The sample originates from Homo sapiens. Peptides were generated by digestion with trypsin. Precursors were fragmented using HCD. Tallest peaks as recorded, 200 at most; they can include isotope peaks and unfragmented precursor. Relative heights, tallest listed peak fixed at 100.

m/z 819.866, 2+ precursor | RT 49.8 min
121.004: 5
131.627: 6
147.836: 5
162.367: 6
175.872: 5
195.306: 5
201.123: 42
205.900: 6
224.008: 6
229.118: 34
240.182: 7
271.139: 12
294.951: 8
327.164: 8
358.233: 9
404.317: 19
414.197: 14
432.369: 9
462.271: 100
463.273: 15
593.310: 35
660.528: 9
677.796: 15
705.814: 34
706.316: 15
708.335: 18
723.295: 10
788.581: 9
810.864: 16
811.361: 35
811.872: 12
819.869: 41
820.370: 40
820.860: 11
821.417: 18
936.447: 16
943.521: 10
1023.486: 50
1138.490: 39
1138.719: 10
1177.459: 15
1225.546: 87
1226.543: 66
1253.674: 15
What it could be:
1. DLGQSN[Deamidated]SDLDMPFAK	very high
Mods: deamidation on N6 | Molecular formula: C69H107N17O27S | Monoisotopic mass: 1637.7243 Da | Share of listed intensity explained: 75% | Backbone bonds with an ion: 8 of 14 | Protein: Liprin-beta-1 (PPFIBP1, Q86W92) | Precursor neutral mass: 1637.717 Da | Order not fixed by the main ion series: D1-L2, G3-Q4, D8-L9, P12-K15
Fragment assignments:
| m/z | ion |
|---|---|
| 462.271 | y4 |
| 1225.546 | y11 |
| 1226.543 | y11 M+1 |
| 1023.486 | y9 |
| 201.123 | a2 |
| 819.869 | prec^2 |
| 820.370 | prec^2 M+1 |
| 1138.490 | y10 |
| 593.310 | y5 |
| 811.361 | prec-17^2 |
| 229.118 | b2 |
| 705.814 | y13^2 |
| 708.335 | y6 |
| 810.864 | prec-18^2 |
| 936.447 | y8 |
| 463.273 | y4 M+1 |
| 706.316 | y13^2 M+1 |
| 1177.459 | b11 |
| 414.197 | b4 |